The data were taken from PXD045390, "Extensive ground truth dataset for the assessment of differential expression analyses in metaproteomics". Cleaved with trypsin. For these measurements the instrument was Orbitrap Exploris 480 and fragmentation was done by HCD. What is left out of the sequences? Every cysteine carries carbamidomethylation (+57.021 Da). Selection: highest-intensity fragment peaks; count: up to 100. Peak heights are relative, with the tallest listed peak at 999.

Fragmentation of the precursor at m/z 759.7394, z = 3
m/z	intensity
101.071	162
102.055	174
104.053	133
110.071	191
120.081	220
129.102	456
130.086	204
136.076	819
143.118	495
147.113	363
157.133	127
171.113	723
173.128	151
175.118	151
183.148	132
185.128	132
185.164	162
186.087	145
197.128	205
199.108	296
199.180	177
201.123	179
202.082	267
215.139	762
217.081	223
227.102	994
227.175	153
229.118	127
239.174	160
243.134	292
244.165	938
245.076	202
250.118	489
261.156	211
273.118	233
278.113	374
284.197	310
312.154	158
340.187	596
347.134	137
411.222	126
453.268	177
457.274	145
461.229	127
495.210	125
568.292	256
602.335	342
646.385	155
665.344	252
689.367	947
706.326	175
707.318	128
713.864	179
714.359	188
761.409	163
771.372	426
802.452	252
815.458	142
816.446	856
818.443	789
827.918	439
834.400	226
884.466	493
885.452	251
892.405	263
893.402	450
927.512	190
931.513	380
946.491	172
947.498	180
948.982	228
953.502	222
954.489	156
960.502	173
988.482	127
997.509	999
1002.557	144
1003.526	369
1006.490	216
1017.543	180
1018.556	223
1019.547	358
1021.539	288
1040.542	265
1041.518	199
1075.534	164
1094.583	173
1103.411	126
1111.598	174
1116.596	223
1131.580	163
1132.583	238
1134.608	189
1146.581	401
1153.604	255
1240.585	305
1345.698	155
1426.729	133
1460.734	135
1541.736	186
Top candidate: GLLPEIIDGSEISHPLTSEAAK
Probability correct: 99%
PTMs: none
Monoisotopic mass: 2276.1900 Da
Share of listed intensity explained: 31%
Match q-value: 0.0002
Order not fixed by the main ion series: G1-L2, G9-I12, P15-A21
Fragment annotation: imm. E at 102.055, imm. H at 110.071, y1-H2O+ at 129.102, y1-NH3+ at 130.086, a2+ at 143.118, y1+ at 147.113, b2+ at 171.113, y2-NH3+ at 201.123, b3+ at 284.197, int. LPE at 340.187, int. LLPE at 453.268, y19+++ at 665.344, y14++ at 713.864, y14++ isotope at 714.359, y15++ at 771.372, y8+ at 816.446, y16++ at 827.918, y17++ at 884.466, y18++ at 948.982, y9+ at 953.502, y19++ at 997.509, y10+ at 1040.542, y14+ at 1426.729, y15+ at 1541.736
Probable second peptide in the scan: KTAEVLGIDPSYAIGDSGILTR [z=3] - y1+ at 175.118, y6+ at 646.385, y8+ at 818.443, b9+ at 927.512, y10+ at 1002.557, b11+ at 1111.598, b13+ at 1345.698